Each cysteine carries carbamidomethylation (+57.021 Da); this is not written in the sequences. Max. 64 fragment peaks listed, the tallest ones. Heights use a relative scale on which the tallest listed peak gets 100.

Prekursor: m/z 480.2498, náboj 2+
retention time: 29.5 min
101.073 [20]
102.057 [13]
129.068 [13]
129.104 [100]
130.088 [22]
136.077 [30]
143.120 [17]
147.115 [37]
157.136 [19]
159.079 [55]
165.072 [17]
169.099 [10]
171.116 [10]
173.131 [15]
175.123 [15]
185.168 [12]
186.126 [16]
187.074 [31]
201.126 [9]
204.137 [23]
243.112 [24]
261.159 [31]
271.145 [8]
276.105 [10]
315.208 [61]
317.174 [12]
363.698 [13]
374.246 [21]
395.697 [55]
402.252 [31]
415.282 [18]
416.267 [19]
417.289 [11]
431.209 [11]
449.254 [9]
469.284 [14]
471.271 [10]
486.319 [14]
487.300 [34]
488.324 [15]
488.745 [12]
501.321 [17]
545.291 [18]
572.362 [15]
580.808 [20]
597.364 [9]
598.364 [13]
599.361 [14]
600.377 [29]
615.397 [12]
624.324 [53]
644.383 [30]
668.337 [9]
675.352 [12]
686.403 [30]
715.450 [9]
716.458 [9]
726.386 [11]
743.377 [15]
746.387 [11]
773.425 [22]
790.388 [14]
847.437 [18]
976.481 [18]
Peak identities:
147.115	y1 +K
204.137	y2 +G
261.159	y3 +G
374.246	y4 +I
644.383	y7 +GNV
773.425	y8 +E
187.074	b2 +DA
129.104	y1-H2O
130.088	y1-NH3
186.126	y2-H2O
159.079	a2
271.145	internal GNV
102.057	Imm-E
Possible identities: {"DAEGNVIGGK": "firm"}
PTMs: none; Elemental formula: C39H66N12O16; Calculated mass: 958.4720 Da; Bond coverage: 6 of 9; Protein: Methionine--tRNA ligase (metG, A0AAW9JS14); Observed mass: 958.485 Da

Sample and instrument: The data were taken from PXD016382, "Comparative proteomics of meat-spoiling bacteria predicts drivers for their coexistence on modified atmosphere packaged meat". Sample conditions: material: bacterial cells; medium: meat simulation medium; time: exponential growth phase. The peptides result from digestion with trypsin. The mass spectrometer used was Q Exactive HF-X, with HCD as the fragmentation method.